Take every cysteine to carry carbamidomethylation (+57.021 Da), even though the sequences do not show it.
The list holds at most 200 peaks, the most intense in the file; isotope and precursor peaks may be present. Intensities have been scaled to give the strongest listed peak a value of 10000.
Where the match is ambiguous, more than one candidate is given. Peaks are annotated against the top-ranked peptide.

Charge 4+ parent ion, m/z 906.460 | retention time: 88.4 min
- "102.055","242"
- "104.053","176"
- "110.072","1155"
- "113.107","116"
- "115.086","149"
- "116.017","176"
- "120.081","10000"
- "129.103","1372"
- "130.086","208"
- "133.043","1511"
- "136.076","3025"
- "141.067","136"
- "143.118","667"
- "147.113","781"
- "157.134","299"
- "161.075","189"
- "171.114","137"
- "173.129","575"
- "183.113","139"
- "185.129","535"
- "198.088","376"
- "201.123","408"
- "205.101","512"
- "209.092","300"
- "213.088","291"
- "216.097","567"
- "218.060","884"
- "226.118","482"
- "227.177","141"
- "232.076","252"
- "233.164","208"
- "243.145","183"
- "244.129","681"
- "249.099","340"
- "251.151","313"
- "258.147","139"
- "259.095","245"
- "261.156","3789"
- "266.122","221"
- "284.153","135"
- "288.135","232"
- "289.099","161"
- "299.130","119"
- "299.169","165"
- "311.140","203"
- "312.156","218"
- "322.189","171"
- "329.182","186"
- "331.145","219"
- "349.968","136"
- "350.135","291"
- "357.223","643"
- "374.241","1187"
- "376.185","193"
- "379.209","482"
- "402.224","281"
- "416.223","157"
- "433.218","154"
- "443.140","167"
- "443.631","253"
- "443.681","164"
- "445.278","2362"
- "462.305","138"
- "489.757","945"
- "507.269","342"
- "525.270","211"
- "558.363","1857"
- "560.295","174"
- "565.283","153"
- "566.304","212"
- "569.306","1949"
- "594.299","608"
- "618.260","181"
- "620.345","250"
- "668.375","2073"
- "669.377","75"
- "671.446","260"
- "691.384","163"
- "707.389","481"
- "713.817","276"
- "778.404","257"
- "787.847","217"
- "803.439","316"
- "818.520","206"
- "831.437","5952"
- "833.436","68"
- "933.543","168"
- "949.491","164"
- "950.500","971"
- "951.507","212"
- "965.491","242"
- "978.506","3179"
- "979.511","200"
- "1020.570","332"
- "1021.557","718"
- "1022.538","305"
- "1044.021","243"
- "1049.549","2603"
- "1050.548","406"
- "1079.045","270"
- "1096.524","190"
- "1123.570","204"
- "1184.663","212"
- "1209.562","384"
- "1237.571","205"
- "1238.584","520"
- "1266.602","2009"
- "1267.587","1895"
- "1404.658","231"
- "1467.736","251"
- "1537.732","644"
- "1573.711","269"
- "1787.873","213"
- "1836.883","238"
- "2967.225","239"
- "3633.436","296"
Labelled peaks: 147.113 is y1, 261.156 is y2, 374.241 is y3, 445.278 is y4, 558.363 is y5, 671.446 is y6, 818.520 is y7, 933.543 is y8, 1020.570 is y9, 201.123 is b2, 357.223 is b3, 569.306 is b5, 668.375 is b6, 831.437 is b7, 416.223 is b7++, 978.506 is b8, 489.757 is b8++, 1049.549 is b9, 525.270 is b9++, 1209.562 is b10, 1266.602 is b11, 1079.045 is b20++, 129.103 is y1-H2O, 130.086 is y1-NH3, 243.145 is y2-H2O, 244.129 is y2-NH3, 566.304 is y10-H2O++, 949.491 is y17-H2O++, 183.113 is b2-H2O, 173.129 is a2, 803.439 is a7, 143.118 is int. GI-CO, 157.134 is int. AI-CO, 171.114 is int. GI, 185.129 is int. AI, 198.088 is int. SGA-H2O, 213.088 is int. PD, 216.097 is int. SGA, 218.060 is int. CG, 227.177 is int. II, 232.076 is int. AC, 251.151 is int. HL, 258.147 is int. GIS, 259.095 is int. EE, 289.099 is int. ACG, 299.169 is int. AIN, 311.140 is int. YF, 312.156 is int. PDV, 322.189 is int. HLA, 329.182 is int. ISGA, 331.145 is int. CGI, 350.135 is int. SDF, 376.185 is int. DFI, 379.209 is int. IQH, 102.055 is immonium E, 104.053 is immonium M, 110.072 is immonium H, 120.081 is immonium F, 133.043 is immonium C(cam), 136.076 is immonium Y, 669.377 is b6 isotope, 979.511 is b8 isotope, 1050.548 is b9 isotope
Candidate peptides:
1. TVRPDVYFACGISGAIQHLAGMEESDFIIAINK, near certain, 99%
Mods: only the fixed ones
Formula: C161H252N42O49S2
Calculated mass: 3621.7960 Da
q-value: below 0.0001
Protein: Electron transfer flavoprotein subunit alpha (etfA, A0A0B7GWC8)
Residues: 267-299
Precursor neutral mass: 3621.811 Da
Order taken from the database: T1-V2, P4-D5, I12-A20, G21-E24

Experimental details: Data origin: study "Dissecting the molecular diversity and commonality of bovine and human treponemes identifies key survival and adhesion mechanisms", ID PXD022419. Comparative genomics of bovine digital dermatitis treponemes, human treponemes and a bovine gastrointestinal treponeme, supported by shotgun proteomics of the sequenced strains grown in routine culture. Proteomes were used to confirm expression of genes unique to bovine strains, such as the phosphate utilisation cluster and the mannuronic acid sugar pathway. The sample: material: cell pellet. The enzyme used for digestion was trypsin. Acquired on Q Exactive.